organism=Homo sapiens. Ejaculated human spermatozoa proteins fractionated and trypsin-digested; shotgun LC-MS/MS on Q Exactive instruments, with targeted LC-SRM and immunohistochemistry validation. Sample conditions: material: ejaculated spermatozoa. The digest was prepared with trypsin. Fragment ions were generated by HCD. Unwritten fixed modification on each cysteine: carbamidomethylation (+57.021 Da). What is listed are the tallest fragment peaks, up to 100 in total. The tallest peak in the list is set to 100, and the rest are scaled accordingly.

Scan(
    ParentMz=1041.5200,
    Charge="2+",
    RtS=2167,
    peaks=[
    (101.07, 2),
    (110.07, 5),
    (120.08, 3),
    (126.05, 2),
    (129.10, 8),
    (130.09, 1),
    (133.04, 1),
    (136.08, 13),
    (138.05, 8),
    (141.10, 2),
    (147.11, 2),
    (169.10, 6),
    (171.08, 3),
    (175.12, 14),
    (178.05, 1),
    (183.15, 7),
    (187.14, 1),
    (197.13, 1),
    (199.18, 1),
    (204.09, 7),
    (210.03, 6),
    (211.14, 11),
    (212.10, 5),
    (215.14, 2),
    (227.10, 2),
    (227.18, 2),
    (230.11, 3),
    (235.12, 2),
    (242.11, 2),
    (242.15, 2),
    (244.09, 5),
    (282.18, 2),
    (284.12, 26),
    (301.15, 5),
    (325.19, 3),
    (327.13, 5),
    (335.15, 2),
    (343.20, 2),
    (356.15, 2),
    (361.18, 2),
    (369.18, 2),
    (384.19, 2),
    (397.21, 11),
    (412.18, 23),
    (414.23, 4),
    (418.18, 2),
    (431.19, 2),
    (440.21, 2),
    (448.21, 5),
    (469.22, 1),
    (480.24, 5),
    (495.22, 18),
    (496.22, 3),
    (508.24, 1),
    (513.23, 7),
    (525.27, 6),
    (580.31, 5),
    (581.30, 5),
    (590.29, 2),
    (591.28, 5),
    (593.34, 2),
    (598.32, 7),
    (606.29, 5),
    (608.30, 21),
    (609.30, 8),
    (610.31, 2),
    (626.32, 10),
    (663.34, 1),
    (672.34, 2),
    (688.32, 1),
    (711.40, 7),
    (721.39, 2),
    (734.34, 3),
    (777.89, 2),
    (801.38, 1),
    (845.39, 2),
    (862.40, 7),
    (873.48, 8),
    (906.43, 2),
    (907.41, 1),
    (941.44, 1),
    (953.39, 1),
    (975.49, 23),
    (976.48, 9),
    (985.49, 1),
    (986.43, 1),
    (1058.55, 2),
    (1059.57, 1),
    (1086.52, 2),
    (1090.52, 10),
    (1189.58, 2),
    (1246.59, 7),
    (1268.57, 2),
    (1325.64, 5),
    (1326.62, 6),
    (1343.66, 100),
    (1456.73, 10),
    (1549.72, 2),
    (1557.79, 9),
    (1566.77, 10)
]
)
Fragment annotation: 175.12 -> y1 +R, 361.18 -> y3 +GE, 448.21 -> y4 +S, 606.29 -> y6 +SA, 734.34 -> y7 +Q, 862.40 -> y8 +Q, 975.49 -> y9 +I, 1090.52 -> y10 +D, 1189.58 -> y11 +V, 1246.59 -> y12 +G, 1343.66 -> y13 +P, 672.34 -> y13^2, 1456.73 -> y14 +L, 1557.79 -> y15 +T, 211.14 -> b2 +LP, 282.18 -> b3 +A, 397.21 -> b4 +D, 525.27 -> b5 +Q, 626.32 -> b6 +T, 431.19 -> y4-NH3, 845.39 -> y8-NH3, 1325.64 -> y13-H2O, 1326.62 -> y13-NH3, 976.48 -> y19-NH3^2, 508.24 -> b5-NH3, 608.30 -> b6-H2O, 609.30 -> b6-NH3, 721.39 -> b7-H2O, 183.15 -> a2, 598.32 -> a6, 141.10 -> int. PA-CO, 169.10 -> int. PA, 187.14 -> int. TL-CO, 197.13 -> int. TL-H2O, 212.10 -> int. QT-H2O, 215.14 -> int. TL, 230.11 -> int. QT, 242.15 -> int. IQ, 244.09 -> int. DQ, 284.12 -> int. PAD, 325.19 -> int. QTL-H2O, 343.20 -> int. QTL, 369.18 -> int. PGVD, 412.18 -> int. PADQ, 513.23 -> int. PADQT, 101.07 -> Imm-Q
Peptide matches: {"LPADQTLPGVDIQQSASGER": "fairly confident"}
Modifications: none; Elemental formula: C87H144N26O33; Theoretical neutral mass: 2081.0389 Da; Precursor error: -6.5 ppm; Explained intensity: 68%; Bond coverage: 16 of 19; Protein: Deleted in lung and esophageal cancer protein 1 (DLEC1, Q9Y238); Measured neutral mass: 2081.025 Da; Residues whose order the peaks leave open: L1-P2, S15-A16, G18-E19